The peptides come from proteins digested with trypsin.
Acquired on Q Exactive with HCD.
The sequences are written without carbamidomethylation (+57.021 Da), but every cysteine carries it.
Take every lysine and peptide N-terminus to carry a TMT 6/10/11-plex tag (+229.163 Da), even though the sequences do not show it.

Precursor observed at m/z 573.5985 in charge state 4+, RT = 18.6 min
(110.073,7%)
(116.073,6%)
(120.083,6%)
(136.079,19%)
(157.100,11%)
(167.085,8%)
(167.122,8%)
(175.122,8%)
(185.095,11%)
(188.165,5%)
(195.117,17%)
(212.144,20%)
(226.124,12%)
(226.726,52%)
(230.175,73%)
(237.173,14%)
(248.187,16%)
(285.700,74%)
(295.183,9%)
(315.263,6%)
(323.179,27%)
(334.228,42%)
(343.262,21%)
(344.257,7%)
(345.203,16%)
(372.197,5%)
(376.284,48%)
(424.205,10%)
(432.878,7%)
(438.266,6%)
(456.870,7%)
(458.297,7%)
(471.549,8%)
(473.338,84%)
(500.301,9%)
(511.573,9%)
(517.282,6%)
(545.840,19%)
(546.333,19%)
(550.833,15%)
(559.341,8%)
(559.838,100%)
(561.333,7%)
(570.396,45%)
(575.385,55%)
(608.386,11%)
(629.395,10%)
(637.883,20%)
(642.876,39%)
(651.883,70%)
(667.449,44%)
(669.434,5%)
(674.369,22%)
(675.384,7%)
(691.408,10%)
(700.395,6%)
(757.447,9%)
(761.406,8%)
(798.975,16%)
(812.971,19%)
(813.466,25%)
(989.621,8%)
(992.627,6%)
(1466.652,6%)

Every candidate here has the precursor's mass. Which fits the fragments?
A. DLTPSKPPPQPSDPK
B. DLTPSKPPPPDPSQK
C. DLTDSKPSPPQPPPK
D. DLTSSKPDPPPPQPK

Candidate C, DLTDSKPSPPQPPPK. Number of matched b and y ions: 8 for A, 5 for B, 16 for C and 10 for D.

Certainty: 99%
Fragment assignments: PS-CO internal (157.10), PS-H2O internal (167.09), PP-CO internal (167.12), PS internal (185.10), PP internal (195.12), PQ internal (226.12), whole tag (230.18), y2²⁺ (237.17), y3²⁺ (285.70), PPQ internal (323.18), y4²⁺ (334.23), b1 (345.20), y1 (376.28), y6-NH3²⁺ (438.27), b2 (458.30), y2 (473.34), PPQPP internal (517.28), b6-H2O²⁺ (550.83), b3 (559.34), b6²⁺ (559.84), y3 (570.40), SKPS internal (629.40), b8-H2O²⁺ (642.88), b8²⁺ (651.88), y4 (667.45), b4 (674.37), b9-H2O²⁺ (691.41), b5 (761.41), b11²⁺ (812.97), b11²⁺ 13C (813.47), y7 (989.62)